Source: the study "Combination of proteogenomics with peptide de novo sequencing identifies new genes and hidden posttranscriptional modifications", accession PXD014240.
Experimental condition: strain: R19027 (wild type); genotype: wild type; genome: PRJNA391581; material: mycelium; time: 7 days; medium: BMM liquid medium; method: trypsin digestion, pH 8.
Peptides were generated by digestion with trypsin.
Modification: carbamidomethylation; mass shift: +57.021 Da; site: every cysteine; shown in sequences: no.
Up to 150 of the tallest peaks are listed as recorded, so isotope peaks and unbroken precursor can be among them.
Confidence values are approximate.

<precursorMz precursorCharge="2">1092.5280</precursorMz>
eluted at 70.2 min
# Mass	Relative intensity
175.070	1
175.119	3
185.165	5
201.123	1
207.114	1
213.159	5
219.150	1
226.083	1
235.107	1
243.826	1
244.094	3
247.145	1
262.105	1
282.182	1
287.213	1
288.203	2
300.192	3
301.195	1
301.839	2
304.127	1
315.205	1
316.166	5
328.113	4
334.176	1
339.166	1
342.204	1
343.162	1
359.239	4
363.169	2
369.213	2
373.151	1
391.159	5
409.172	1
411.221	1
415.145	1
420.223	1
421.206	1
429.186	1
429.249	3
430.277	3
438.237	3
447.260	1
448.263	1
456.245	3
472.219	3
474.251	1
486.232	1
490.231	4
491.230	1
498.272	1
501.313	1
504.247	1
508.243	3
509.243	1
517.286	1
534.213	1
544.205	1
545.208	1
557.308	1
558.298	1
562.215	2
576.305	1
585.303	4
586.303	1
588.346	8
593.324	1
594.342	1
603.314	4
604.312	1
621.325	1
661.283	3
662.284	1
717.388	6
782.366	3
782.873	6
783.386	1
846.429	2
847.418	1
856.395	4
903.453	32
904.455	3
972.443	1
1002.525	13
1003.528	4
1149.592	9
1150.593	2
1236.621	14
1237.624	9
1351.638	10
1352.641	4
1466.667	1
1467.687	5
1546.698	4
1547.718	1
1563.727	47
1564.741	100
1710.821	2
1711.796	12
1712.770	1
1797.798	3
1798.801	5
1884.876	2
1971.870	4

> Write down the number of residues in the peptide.
The peptide has 21 residues.

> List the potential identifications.
* VLSSSFPDDSFVGEESAAALR, probability 99%

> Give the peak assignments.
1563.727 is y15, 903.453 is y9, 1236.621 is y12, 1002.525 is y10, 1351.638 is y13, 1237.624 is y12 iso1, 1149.592 is y11, 588.346 is y6, 717.388 is y7, 185.165 is a2, 213.159 is b2, 316.166 is internal SFV-H2O, 1546.698 is y15-NH3, 328.113 is internal PDD, 1971.870 is y19, 1003.528 is y10 iso1, 359.239 is y3, 603.314 is b6-H2O, 1352.641 is y13 iso1, 456.245 is b5-H2O, 904.455 is y9 iso1, 300.192 is b3, 661.283 is internal PDDSFV, 244.094 is internal SSS-H2O, 430.277 is y4, 175.119 is y1, 782.366 is y15 2+, 562.215 is internal PDDSF, 369.213 is b4-H2O, 288.203 is y2, 846.429 is y8, 1884.876 is y18, 1150.593 is y11 iso1, 1466.667 is y14, 334.176 is internal SFV, 282.182 is b3-H2O, 501.313 is y5, 409.172 is internal SSSF, 621.325 is b6, 201.123 is internal LS, 247.145 is internal FV, 207.114 is internal SF-CO, 219.150 is internal FV-CO, 415.145 is internal PDDS, 474.251 is b5, 175.070 is internal SS, 235.107 is internal SF, 262.105 is internal SSS, 662.284 is internal PDDSFV iso1, 301.195 is b3 iso1, 604.312 is b6-H2O iso1

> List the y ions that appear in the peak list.
y1, y2, y3, y4, y5, y6, y7, y8, y9, y10, y11, y12, y13, y14, y15, y18 and y19.

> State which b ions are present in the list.
b2, b3, b5 and b6.

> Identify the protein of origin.
3'(2'),5'-bisphosphate nucleotidase (SMACR_04112, A0A8S8ZIN2), residues 58 to 78.

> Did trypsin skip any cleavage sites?
Missed cleavages: none.